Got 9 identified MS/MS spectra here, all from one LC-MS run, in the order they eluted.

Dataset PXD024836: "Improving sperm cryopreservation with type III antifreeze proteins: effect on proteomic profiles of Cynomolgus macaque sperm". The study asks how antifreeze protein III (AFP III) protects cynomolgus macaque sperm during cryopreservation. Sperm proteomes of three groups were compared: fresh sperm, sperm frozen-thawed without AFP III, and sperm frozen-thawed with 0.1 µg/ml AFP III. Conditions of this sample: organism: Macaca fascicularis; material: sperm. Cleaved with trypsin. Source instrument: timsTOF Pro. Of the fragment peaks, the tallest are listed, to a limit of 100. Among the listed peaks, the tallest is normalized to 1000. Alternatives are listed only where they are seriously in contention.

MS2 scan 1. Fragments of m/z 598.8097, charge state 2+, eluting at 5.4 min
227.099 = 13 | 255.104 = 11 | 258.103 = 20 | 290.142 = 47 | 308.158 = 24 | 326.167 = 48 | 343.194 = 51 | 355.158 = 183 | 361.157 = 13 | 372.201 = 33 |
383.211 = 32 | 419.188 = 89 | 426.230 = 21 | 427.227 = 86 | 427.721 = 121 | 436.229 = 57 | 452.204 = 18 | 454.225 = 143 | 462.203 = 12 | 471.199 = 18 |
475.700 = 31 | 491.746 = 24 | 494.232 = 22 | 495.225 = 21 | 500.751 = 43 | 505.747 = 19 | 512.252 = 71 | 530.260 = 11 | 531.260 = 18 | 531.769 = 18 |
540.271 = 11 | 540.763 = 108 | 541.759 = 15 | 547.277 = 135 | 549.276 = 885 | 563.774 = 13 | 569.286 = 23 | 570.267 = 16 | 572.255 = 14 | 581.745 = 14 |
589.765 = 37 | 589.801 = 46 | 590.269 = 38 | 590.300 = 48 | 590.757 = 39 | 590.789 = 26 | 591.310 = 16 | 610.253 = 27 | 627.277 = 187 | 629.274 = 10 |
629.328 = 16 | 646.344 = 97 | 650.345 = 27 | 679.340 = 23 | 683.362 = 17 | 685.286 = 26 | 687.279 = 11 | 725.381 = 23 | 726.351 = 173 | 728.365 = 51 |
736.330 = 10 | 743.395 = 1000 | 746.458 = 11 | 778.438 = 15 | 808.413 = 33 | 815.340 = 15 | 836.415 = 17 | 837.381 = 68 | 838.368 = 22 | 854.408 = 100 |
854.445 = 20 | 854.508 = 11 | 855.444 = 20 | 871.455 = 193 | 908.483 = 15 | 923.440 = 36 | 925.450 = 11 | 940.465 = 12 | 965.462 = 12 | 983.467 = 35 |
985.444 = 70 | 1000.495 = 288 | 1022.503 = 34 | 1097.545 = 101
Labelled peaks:
290.14  y(2)
419.19  y(3)
547.28  y(4)
646.34  y(5)
743.40  y(6)
372.20  y(6)^2+
871.46  y(7)
436.23  y(7)^2+
1000.50  y(8)
500.75  y(8)^2+
1097.55  y(9)
549.28  y(9)^2+
326.17  b(3)
454.23  b(4)
650.35  b(6)
778.44  b(7)
1022.50  b(9)
725.38  y(6)-H2O
427.23  y(7)-H2O^2+
427.72  y(7)-NH3^2+
983.47  y(8)-NH3
491.75  y(8)-H2O^2+
540.27  y(9)-H2O^2+
540.76  y(9)-NH3^2+
308.16  b(3)-H2O
426.23  a(4)
589.80  precursor-H2O^2+
590.30  precursor-NH3^2+
227.10  internal-PE
258.10  internal-EQ
355.16  internal-PEQ
569.29  internal-PVKED
Plausible peptides: {"VPEQPVKEDR": 0.99}
Monoisotopic mass: 1195.6197 Da
Mass error: -12.4 ppm
Observed mass: 1195.605 Da

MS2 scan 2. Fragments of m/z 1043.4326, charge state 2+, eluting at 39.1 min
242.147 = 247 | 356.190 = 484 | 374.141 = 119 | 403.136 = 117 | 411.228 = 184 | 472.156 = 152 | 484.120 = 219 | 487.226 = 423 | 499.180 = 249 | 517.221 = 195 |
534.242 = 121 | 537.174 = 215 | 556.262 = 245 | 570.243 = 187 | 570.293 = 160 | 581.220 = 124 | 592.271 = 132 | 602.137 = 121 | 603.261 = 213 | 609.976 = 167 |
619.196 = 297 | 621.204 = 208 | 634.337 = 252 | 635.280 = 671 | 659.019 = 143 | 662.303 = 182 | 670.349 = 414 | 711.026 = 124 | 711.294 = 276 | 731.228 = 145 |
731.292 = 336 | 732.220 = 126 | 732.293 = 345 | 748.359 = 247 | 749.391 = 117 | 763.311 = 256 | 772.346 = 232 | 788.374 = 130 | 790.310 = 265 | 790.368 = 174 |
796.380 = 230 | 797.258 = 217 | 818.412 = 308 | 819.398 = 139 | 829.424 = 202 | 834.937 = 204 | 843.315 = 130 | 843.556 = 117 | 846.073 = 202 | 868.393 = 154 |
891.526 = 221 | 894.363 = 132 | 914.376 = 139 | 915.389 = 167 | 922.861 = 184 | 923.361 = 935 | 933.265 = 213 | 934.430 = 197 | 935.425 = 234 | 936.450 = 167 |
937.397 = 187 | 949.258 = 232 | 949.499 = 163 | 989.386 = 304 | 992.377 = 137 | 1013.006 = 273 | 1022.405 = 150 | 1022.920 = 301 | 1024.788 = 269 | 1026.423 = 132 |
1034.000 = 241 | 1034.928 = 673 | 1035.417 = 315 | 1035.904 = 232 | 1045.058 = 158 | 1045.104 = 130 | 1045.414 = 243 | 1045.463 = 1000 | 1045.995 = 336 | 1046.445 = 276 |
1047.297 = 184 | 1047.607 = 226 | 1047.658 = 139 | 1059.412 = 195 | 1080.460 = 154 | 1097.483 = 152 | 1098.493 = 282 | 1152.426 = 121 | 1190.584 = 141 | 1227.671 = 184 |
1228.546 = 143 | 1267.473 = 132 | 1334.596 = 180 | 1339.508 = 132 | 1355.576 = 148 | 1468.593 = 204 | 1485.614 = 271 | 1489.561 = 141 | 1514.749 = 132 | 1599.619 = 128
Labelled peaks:
534.24  y(4)
635.28  y(5)
748.36  y(6)
819.40  y(7)
934.43  y(8)
1097.48  y(9)
1355.58  y(11)
1599.62  y(13)
922.86  y(15)^2+
242.15  b(2)
356.19  b(3)
487.23  b(4)
731.29  b(6)
989.39  b(8)
1152.43  b(9)
1267.47  b(10)
1080.46  y(9)-NH3
843.32  b(7)-NH3
1034.93  precursor-NH3^2+
537.17  internal-EEYD
935.43  y(8) isotope
Plausible peptides: {"LQNMDEEEYDALTEEEK": 0.99}
Monoisotopic mass: 2084.8732 Da
Mass error: -10.8 ppm
Observed mass: 2084.851 Da

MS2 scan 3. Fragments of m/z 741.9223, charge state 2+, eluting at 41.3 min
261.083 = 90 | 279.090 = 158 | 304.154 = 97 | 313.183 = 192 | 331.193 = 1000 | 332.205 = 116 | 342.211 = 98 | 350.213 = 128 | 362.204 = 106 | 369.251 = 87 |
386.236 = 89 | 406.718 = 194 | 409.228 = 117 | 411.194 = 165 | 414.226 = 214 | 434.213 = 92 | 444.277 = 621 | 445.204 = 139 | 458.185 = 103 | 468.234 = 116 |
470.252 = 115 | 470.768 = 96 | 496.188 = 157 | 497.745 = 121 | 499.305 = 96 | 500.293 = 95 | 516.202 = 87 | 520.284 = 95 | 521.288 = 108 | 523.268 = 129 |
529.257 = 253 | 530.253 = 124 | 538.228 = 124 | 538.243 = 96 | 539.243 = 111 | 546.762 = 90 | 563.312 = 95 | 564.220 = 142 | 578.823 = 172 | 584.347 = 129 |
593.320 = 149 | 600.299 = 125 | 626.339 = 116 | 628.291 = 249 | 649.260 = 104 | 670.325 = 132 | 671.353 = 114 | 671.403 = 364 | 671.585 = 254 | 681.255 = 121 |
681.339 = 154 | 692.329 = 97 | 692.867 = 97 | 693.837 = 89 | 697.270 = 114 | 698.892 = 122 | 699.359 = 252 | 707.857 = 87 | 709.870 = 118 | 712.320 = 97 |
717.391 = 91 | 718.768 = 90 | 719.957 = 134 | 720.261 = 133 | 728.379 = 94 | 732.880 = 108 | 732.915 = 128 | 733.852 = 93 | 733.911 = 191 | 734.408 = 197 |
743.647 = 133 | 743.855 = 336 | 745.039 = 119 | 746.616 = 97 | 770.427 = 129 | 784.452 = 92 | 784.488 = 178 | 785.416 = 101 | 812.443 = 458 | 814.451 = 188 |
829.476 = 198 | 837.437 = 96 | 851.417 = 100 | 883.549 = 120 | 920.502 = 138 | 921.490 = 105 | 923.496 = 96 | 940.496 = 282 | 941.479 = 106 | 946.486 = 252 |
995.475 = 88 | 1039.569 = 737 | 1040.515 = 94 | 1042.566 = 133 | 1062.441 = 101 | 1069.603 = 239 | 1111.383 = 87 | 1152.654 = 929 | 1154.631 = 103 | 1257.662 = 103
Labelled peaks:
331.19  y(3)
444.28  y(4)
671.40  y(6)
784.49  y(7)
883.55  y(8)
1069.60  y(10)
414.23  b(4)
529.26  b(5)
600.30  b(6)
699.36  b(7)
812.44  b(8)
406.72  b(8)^2+
940.50  b(9)
1039.57  b(10)
520.28  b(10)^2+
1152.65  b(11)
313.18  y(3)-H2O
681.34  b(7)-H2O
386.24  a(4)
784.45  a(8)
732.92  precursor-H2O^2+
Plausible peptides: {"KGEVDAVLQVLPSK": 0.99}
Monoisotopic mass: 1481.8453 Da
Mass error: -10.3 ppm
Observed mass: 1481.830 Da

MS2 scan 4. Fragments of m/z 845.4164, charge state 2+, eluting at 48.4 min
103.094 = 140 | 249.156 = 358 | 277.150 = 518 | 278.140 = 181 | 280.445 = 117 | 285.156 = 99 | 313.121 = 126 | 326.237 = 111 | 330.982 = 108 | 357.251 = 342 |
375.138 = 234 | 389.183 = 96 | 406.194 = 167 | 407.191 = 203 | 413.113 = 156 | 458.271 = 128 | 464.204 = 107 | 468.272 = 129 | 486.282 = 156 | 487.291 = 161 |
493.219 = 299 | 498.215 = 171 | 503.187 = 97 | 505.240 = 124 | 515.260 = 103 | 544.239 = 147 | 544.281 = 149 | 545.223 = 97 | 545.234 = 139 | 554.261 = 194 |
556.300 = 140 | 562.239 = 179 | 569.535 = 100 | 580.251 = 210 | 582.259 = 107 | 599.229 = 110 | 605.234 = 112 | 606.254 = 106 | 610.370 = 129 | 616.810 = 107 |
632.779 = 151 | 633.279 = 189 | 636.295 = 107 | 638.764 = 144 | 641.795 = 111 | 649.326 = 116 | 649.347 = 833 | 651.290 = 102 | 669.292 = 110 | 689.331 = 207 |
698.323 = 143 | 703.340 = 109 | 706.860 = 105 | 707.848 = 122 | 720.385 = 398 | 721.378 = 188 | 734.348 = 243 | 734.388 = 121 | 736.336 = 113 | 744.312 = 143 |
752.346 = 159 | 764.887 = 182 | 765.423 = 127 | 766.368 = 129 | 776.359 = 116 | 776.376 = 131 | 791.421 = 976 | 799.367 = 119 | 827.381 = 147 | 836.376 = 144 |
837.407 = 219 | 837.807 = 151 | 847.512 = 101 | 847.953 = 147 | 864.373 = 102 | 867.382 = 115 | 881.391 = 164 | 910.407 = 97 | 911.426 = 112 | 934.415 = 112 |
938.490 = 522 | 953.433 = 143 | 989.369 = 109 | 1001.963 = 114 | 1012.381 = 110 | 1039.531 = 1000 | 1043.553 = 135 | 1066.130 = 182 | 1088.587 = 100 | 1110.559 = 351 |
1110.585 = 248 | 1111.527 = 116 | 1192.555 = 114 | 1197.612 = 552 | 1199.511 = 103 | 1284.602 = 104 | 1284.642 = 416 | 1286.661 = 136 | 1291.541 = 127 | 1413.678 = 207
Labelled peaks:
357.25  y(3)
486.28  y(4)
649.35  y(5)
720.39  y(6)
791.42  y(7)
938.49  y(8)
1039.53  y(9)
1110.59  y(10)
1197.61  y(11)
1284.64  y(12)
1413.68  y(13)
277.15  b(2)
406.19  b(3)
493.22  b(4)
580.25  b(5)
651.29  b(6)
752.35  b(7)
468.27  y(4)-H2O
698.32  y(13)-H2O^2+
562.24  b(5)-H2O
633.28  b(6)-H2O
734.35  b(7)-H2O
881.39  b(8)-H2O
249.16  a(2)
407.19  internal-SATF
Plausible peptides: {"YLESSATFAAYEPLK": 0.99}
Monoisotopic mass: 1688.8298 Da
Mass error: -6.8 ppm
Observed mass: 1688.818 Da

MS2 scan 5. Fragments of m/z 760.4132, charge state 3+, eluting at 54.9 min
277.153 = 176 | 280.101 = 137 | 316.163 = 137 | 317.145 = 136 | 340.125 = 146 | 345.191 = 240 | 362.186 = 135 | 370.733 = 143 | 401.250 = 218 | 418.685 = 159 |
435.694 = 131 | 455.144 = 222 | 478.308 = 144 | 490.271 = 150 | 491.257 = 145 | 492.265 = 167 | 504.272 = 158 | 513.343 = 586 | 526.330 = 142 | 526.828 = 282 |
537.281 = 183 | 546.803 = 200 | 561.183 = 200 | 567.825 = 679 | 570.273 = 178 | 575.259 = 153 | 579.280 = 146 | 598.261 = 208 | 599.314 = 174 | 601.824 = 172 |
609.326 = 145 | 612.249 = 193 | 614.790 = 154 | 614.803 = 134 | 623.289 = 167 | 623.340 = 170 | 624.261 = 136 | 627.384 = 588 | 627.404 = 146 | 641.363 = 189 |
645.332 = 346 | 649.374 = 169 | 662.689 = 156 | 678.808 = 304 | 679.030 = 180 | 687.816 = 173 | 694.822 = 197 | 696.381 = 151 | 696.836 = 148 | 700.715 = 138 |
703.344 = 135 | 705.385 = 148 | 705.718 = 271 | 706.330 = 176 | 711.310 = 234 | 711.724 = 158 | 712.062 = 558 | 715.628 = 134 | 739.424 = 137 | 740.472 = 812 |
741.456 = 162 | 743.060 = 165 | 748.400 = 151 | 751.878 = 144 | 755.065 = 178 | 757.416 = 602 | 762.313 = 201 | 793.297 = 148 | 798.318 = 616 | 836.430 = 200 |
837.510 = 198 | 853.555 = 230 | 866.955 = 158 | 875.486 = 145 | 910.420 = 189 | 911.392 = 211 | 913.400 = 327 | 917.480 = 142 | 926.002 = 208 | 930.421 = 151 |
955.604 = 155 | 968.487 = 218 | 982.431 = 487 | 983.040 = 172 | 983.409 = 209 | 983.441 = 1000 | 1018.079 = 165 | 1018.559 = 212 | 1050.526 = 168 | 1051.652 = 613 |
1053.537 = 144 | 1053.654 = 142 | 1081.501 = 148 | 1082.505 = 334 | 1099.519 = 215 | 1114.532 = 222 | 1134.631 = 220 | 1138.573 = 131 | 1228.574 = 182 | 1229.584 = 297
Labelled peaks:
513.34  y(4)
627.38  y(5)
740.47  y(6)
370.73  y(6)^2+
853.56  y(7)
1051.65  y(9)
526.33  y(9)^2+
875.49  y(15)^2+
926.00  y(16)^2+
316.16  b(3)
757.42  b(7)
1114.53  b(10)
1228.57  b(11)
696.38  y(12)-NH3^2+
866.96  y(15)-NH3^2+
917.48  y(16)-NH3^2+
Plausible peptides: {"FPALTNINENNPTLLNPIKR": 0.99}
Monoisotopic mass: 2278.2434 Da
Mass error: -11.2 ppm
Observed mass: 2278.218 Da

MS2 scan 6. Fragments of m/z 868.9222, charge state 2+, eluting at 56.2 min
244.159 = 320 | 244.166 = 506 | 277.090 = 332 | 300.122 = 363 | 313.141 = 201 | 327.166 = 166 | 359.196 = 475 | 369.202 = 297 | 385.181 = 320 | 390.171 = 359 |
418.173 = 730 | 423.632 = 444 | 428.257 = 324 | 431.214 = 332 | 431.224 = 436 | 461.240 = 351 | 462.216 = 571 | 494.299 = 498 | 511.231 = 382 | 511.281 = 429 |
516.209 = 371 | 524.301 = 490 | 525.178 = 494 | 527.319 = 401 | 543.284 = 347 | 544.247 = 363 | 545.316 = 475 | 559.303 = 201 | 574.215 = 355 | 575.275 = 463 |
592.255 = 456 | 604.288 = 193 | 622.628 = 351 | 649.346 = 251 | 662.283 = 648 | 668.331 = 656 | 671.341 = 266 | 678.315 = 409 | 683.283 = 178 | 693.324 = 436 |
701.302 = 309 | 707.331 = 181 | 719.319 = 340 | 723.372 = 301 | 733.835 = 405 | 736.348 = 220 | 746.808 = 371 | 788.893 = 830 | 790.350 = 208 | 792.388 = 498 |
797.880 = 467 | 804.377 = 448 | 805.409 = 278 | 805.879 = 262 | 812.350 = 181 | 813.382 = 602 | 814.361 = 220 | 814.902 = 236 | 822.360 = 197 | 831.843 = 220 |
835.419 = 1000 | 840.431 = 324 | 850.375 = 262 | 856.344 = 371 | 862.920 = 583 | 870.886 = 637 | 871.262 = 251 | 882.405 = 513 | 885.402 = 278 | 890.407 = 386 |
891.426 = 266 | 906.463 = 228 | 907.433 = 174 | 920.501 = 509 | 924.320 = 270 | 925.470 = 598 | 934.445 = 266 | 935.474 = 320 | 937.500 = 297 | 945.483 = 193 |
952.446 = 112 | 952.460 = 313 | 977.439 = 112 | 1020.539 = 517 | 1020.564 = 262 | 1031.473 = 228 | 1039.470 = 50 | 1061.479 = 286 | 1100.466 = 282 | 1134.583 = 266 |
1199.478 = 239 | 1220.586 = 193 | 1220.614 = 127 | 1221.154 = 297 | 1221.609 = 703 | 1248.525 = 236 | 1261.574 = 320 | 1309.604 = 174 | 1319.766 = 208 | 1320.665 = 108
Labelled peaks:
244.17  y(2)
359.20  y(3)
559.30  y(5)
835.42  y(7)
906.46  y(8)
1220.61  y(11)
418.17  b(4)
1031.47  b(10)
701.30  b(7)-NH3
813.38  b(8)-H2O
814.36  b(8)-NH3
885.40  b(9)-NH3
1261.57  b(12)-H2O
Plausible peptides: {"SGC(cam)IVSNLAEFTVDPK": 0.90}
Monoisotopic mass: 1735.8451 Da
Mass error: -8.8 ppm
Observed mass: 1735.830 Da

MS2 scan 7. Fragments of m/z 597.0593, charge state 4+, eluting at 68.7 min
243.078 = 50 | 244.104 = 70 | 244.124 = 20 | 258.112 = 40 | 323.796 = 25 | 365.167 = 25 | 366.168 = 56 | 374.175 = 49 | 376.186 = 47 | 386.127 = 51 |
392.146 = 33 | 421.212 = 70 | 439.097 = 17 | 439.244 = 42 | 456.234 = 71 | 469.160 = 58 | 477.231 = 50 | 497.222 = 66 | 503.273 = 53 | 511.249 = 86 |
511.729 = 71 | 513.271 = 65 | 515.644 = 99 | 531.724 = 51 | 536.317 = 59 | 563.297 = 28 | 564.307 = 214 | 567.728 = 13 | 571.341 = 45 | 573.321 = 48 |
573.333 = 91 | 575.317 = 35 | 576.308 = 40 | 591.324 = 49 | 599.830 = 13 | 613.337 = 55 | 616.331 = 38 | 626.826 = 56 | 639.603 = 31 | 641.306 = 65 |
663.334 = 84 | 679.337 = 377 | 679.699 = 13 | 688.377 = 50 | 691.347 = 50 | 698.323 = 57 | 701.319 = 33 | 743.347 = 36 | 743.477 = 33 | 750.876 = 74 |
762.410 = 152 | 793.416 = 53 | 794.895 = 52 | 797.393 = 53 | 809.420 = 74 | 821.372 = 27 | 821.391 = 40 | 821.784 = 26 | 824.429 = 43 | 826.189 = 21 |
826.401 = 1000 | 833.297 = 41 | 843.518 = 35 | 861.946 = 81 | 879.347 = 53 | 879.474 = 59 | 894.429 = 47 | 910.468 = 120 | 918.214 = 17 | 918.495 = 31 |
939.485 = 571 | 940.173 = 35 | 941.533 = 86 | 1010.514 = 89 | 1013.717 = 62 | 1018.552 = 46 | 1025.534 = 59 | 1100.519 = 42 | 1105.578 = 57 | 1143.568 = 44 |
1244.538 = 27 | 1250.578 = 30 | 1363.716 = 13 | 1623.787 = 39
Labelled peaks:
573.33  y(5)
824.43  y(7)
456.23  y(8)^2+
626.83  y(11)^2+
691.35  y(12)^2+
1623.79  y(14)
861.95  y(15)^2+
910.47  y(16)^2+
663.33  b(6)
762.41  b(7)
894.43  y(8)-NH3
Plausible peptides: {"SLLDHPVLEELDLSHNLIGDR": 0.90}
Monoisotopic mass: 2384.2336 Da
Mass error: -10.7 ppm
Observed mass: 2384.208 Da

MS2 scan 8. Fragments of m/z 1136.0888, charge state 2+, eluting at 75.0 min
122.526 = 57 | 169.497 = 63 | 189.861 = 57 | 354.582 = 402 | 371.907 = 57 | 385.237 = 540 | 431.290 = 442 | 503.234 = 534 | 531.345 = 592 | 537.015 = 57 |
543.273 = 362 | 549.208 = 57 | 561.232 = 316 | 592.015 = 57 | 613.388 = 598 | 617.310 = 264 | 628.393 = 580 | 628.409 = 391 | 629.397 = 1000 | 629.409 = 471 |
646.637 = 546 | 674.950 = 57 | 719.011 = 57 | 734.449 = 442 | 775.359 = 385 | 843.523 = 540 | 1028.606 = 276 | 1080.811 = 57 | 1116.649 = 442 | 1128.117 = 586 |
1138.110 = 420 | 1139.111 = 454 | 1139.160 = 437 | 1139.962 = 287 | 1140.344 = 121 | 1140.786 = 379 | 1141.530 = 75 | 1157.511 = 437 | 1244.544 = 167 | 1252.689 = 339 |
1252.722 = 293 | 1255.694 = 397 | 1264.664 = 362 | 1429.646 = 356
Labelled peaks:
531.35  y(5)
628.39  y(6)
1028.61  y(9)
1252.69  y(11)
1429.65  b(12)
Plausible peptides: {"MMITSQDVLHSWTIPTLGLK": 0.90}
Monoisotopic mass: 2270.1803 Da
Mass error: -7.6 ppm
Observed mass: 2270.163 Da

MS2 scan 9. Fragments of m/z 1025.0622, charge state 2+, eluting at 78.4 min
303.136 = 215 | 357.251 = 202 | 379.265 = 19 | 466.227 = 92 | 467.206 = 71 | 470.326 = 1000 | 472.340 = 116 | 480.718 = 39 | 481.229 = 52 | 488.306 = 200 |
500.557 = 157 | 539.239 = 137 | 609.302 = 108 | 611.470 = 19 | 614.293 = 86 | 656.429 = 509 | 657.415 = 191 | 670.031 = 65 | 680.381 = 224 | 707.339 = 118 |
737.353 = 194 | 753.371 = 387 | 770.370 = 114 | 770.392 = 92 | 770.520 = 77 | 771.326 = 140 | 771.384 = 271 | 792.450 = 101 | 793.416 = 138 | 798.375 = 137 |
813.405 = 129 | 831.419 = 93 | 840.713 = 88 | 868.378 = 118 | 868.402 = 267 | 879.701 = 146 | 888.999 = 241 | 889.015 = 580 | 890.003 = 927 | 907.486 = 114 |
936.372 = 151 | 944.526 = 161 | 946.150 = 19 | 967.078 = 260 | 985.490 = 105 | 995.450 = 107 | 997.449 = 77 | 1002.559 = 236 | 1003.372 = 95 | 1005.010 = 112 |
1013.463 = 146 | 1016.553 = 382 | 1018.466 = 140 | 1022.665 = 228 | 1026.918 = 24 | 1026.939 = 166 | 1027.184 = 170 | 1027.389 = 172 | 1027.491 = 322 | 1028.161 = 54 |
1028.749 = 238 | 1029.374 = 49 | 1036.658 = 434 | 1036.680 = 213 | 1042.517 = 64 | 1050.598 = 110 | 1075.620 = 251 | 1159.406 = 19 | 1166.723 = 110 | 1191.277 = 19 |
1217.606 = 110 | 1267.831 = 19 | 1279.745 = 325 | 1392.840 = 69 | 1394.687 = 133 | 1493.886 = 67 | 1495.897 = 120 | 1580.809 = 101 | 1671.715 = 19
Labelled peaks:
357.25  y(3)
470.33  y(4)
656.43  y(6)
1036.68  y(10)
1279.75  y(12)
1392.84  y(13)
1493.89  y(14)
889.02  y(16)^2+
770.39  b(7)
1013.46  b(9)
944.53  y(17)-NH3^2+
753.37  b(7)-NH3
868.38  b(8)-NH3
995.45  b(9)-H2O
1016.55  precursor-NH3^2+
Plausible peptides: {"GSQPWTLDQPLGISVLPLK": 0.90}
Monoisotopic mass: 2048.1306 Da
Mass error: -10.1 ppm
Observed mass: 2048.110 Da